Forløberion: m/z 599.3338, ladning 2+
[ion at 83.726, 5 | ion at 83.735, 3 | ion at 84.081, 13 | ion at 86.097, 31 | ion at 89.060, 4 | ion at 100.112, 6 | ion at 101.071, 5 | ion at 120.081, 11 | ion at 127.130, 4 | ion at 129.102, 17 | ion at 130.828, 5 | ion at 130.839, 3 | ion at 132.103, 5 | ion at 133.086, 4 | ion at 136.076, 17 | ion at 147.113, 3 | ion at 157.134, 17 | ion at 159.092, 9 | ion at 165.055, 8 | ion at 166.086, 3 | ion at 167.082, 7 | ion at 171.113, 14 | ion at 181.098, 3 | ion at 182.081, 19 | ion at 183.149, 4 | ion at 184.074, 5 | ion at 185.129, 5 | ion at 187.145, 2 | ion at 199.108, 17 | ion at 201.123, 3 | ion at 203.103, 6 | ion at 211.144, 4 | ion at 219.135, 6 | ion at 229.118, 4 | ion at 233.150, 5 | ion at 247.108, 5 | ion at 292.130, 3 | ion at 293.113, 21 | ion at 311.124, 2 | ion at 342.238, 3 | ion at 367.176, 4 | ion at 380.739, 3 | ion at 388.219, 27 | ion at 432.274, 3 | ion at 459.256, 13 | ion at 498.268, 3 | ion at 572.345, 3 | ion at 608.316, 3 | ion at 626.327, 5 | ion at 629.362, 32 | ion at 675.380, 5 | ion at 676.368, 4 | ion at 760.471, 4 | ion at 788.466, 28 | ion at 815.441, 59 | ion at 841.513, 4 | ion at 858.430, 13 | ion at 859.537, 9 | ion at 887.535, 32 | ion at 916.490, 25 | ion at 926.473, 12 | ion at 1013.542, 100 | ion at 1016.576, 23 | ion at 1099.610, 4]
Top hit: ALPTWGLAPSGK, 99%
Mods: none
Elemental formula: C56H88N14O15
Calculated monoisotopic mass: 1196.6554 Da
Share of listed intensity explained: 56%
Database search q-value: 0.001
Source protein: Receptor-interacting serine/threonine-protein kinase 3 (RIPK3, Q9Y572)
Organism: Homo sapiens
Neutral mass: 1196.653 Da
Residues the ladder does not order: A1-L2, P9-G11
Matched peaks: 1013.542 = y10; 815.441 = y8; 629.362 = y7; 86.097 = immonium L/I; 388.219 = y4; 916.490 = y9; 129.102 = y1-H2O; 157.134 = a2; 199.108 = internal PT; 171.113 = internal GL; 84.081 = immonium K-NH3; 459.256 = y5; 159.092 = immonium W; 626.327 = b6; 185.129 = b2; 211.144 = internal LP; 183.149 = internal LP-CO; 181.098 = internal PT-H2O; 147.113 = y1; 572.345 = y6; 608.316 = b6-H2O; 498.268 = y10-H2O^2
Probable co-eluting peptide: LIREYIVEY, charge 2, m/z 599.33; its peaks: 182.081 = y1; 311.124 = y2; 675.380 = b5; 788.466 = b6; 887.535 = b7; 1016.576 = b8

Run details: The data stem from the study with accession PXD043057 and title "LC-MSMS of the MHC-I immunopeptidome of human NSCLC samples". Origin (species): Homo sapiens. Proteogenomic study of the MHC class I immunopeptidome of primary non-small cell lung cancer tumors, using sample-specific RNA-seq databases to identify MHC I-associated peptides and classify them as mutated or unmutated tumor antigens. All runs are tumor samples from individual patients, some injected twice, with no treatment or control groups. Sample conditions: material: lung tumor tissue; clinical group: non-small cell lung carcinoma; extract: MHC class I immunoprecipitation (W6/32), eluted peptides. No protease step here; the peptides were measured undigested. Mass spectrometer: orbitrap.